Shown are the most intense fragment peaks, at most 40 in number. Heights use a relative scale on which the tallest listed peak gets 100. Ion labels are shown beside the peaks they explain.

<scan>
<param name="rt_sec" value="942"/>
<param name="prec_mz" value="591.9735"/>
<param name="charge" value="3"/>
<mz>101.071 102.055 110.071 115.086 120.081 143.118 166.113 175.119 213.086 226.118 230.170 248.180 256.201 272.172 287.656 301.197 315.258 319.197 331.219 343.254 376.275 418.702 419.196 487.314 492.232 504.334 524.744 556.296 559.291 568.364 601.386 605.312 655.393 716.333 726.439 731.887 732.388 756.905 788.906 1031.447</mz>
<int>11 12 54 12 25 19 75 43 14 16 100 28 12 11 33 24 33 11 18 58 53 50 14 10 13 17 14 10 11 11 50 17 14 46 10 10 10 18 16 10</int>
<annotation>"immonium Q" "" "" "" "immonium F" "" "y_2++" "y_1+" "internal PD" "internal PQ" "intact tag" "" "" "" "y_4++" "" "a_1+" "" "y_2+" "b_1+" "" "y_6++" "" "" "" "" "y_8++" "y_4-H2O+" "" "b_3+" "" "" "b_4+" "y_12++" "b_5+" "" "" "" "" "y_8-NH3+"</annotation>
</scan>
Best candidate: (+229.16)-IPQSAPDFDQDRR (prob. 99%)
Chemical formula: C73[13C]4H121N22[15N]O25
Theoretical neutral mass: 1772.9009 Da
Precursor error: -1.2 ppm
Intensity explained: 58%
Organism: Qipengyuania flava
Precursor neutral mass: 1772.899 Da

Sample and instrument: Source species: Qipengyuania flava. Cells lysed in 8 M urea with sonication, reduced, alkylated and digested with trypsin; TMT labelled; high-pH reversed-phase fractionation into 18 fractions; nanoLC-MS/MS on a Q Exactive Plus with an EASY-nLC 1000. Recorded for this sample: strain: 21-3; genome: CP032228; material: cells; genotype: wild type; medium: 2216E marine broth in artificial seawater. Proteolysis: trypsin. The instrument was Q Exactive Plus, and the fragmentation method was HCD.